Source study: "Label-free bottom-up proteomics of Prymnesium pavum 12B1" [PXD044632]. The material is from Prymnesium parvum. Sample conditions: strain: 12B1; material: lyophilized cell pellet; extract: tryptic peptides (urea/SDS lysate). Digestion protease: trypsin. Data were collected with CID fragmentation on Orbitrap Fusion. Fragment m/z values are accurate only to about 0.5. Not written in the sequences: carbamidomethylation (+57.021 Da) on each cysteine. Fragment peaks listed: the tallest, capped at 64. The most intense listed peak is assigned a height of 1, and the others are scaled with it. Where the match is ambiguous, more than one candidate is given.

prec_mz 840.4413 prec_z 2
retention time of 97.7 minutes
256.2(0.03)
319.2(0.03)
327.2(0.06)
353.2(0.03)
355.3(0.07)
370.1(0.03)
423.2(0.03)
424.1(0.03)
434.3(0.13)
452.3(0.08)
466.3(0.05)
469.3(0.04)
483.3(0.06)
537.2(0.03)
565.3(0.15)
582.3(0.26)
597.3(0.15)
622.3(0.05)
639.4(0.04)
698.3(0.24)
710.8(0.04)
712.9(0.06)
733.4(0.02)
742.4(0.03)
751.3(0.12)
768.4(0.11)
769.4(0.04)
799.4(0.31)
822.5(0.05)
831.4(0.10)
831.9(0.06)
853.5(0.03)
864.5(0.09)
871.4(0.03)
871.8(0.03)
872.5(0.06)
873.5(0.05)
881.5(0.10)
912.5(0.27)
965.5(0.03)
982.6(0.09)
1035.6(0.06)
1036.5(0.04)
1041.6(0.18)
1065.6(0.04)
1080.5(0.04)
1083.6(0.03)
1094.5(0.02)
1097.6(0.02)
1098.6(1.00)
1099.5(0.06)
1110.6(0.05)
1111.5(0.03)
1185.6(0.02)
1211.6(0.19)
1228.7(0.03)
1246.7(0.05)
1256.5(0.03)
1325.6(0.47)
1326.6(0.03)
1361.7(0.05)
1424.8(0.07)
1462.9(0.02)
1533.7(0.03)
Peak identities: {"1098.6": "y10", "1325.6": "y12", "799.4": "y7", "912.5": "y8", "582.3": "b6", "698.3": "y6", "1211.6": "y11", "1041.6": "y9", "565.3": "b6-17", "597.3": "y5", "434.3": "y4", "751.3": "b8-17", "768.4": "b8", "881.5": "b9", "831.4": "parent-18^2", "864.5": "b9-17", "982.6": "b10", "452.3": "b5-17", "355.3": "b4", "1424.8": "y13", "327.2": "a4", "712.9": "y13^2", "1099.5": "y10+i", "1246.7": "b12", "622.3": "b7-17", "1361.7": "b13", "469.3": "b5", "769.4": "b8+i", "1065.6": "b11-18", "639.4": "b7", "1080.5": "y10-18", "1083.6": "b11", "965.5": "b10-17", "853.5": "a9", "1228.7": "b12-18", "319.2": "y3", "256.2": "b3", "1326.6": "y12+i", "1533.7": "b15", "1462.9": "b14"}
Assignment: AALVNLGELTTYDTAK (very strong)
Calculated monoisotopic mass: 1678.8778 Da; Cleavages seen: 13 of 15; Source protein: Mitochondrial carrier protein (AB1Y20_003624, A0AB34J5C6); Neutral mass: 1678.868 Da